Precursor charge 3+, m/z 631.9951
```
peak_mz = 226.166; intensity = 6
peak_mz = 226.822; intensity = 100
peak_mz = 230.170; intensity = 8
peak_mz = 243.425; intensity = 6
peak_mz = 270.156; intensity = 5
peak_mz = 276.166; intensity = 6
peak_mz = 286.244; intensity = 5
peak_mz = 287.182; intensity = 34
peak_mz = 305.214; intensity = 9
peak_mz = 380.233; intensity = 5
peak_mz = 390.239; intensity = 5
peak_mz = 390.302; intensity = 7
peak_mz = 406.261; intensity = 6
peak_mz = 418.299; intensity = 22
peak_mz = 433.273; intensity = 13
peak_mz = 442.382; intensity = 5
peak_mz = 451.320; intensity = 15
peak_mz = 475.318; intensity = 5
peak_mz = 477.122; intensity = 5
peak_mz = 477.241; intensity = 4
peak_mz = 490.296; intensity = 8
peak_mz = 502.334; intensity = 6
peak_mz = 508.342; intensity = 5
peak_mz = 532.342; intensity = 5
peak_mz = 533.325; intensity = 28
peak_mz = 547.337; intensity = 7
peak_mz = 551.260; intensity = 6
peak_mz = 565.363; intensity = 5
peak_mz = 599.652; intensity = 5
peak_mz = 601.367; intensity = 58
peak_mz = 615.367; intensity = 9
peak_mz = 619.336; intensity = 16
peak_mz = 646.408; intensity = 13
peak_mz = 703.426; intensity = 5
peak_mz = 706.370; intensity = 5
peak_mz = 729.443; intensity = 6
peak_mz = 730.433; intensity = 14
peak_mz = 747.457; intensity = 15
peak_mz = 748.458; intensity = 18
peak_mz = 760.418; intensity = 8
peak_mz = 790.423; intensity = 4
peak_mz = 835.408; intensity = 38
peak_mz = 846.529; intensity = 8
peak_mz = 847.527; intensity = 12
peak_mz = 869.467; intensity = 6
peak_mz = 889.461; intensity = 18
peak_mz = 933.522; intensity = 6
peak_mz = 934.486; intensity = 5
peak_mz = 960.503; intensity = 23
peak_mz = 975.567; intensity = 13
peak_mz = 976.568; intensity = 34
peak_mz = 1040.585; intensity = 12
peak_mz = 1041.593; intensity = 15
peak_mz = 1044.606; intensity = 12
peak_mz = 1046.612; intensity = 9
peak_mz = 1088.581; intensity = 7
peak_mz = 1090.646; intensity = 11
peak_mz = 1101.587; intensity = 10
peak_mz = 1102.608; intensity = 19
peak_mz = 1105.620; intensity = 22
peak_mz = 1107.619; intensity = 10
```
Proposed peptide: (tmtpro)-QGESEVAEEELLTR (prob. 98%)
Modified residues: a TMTpro tag on the N-terminus
Molecular formula: C73[13C]7H133N19[15N]2O31
Theoretical neutral mass: 1892.9652 Da
Share of listed intensity explained: 19%
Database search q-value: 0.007
Protein: Iron-regulated protein frpA (frpA, Q6MNW7)
Protein positions: 570-583
Taxon: Bdellovibrio bacteriovorus
Neutral mass: 1892.963 Da
Order not fixed by the main ion series: T13-R14
Interpreted peaks:
276.166  y2
502.334  y4
760.418  y6
889.461  y7
960.503  y8
433.273  b1
490.296  b2
619.336  b3
706.370  b4
835.408  b5
934.486  b6
305.214  tag ion

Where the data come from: Material from Bdellovibrio bacteriovorus HD100 was analysed. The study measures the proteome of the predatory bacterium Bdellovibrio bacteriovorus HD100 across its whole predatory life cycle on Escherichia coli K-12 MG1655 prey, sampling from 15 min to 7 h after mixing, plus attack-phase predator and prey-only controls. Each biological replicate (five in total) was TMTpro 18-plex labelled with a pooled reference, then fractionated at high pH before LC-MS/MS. The sample: strain: HD100 and K-12 MG1655; material: cell pellet; genotype: wild type; medium: Ca/HEPES buffer. Proteins were proteolysed with trypsin. The experiment used Orbitrap Fusion Lumos as its mass spectrometer.